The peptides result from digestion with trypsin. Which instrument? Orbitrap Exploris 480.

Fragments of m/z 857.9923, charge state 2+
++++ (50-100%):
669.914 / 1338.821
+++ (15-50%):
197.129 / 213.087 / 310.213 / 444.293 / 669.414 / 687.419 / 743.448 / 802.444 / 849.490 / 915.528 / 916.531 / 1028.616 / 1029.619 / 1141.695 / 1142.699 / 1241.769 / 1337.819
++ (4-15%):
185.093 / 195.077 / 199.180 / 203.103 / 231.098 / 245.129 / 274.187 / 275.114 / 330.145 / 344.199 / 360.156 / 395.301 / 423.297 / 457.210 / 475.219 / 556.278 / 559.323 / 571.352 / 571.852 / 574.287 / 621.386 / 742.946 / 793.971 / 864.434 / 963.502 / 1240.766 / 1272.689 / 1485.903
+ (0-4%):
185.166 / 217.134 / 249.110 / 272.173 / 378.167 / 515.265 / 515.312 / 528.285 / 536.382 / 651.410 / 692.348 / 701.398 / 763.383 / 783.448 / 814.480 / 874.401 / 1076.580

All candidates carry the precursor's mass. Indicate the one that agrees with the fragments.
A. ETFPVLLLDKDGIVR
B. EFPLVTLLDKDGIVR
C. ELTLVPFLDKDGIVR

Selected: A, ETFPVLLLDKDGIVR. Series b and y, matched ions: 17 for A, 7 for B and 6 for C.

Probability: 99%
Assigned peaks:
197.129,internal PV
203.103,a2
213.087,b2-H2O
217.134,internal FP-CO
231.098,b2
245.129,internal FP
274.187,y2
310.213,internal PVL
344.199,internal FPV
360.156,b3-H2O
378.167,b3
423.297,internal PVLL
444.293,y4
457.210,b4-H2O
475.219,b4
536.382,internal PVLLL
556.278,b5-H2O
559.323,y5
571.352,y10^2
574.287,b5
651.410,internal PVLLLD
669.414,y12^2
687.419,y6
742.946,y13^2
802.444,y7
915.528,y8
1028.616,y9
1141.695,y10
1240.766,y11
1337.819,y12